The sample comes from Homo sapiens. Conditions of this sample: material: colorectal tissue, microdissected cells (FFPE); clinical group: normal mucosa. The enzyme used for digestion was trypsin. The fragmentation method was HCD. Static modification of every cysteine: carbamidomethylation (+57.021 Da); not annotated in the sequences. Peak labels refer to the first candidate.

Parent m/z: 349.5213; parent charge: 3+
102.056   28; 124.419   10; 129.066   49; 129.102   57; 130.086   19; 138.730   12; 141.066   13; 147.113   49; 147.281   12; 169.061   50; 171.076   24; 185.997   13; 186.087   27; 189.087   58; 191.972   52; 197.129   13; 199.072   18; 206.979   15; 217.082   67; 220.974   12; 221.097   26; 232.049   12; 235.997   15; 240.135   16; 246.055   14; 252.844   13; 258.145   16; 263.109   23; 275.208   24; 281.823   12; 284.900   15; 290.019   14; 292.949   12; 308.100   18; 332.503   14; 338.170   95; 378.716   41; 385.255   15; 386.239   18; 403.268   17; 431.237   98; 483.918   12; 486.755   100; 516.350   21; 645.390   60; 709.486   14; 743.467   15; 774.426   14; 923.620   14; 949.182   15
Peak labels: 147.113 = y1 +K; 275.208 = y2 +K; 403.268 = y3 +Q; 516.350 = y4 +I; 645.390 = y5 +E; 774.426 = y6 +E; 431.237 = y7^2 +S; 186.087 = b2 +GQ; 129.102 = y1-H2O; 130.086 = y1-NH3; 385.255 = y3-H2O; 386.239 = y3-NH3; 378.716 = y6-H2O^2; 486.755 = y8-NH3^2; 169.061 = b2-NH3; 102.056 = imm. E
Top hit: GQSEEIQKK
Probability: 99%
Close rivals: none
Chemical formula: C43H75N13O17; Calculated mass: 1045.5404 Da; Precursor mass error: +1.6 ppm; Taxon: Homo sapiens; Precursor neutral mass: 1045.542 Da; Order taken from the database: G1-Q2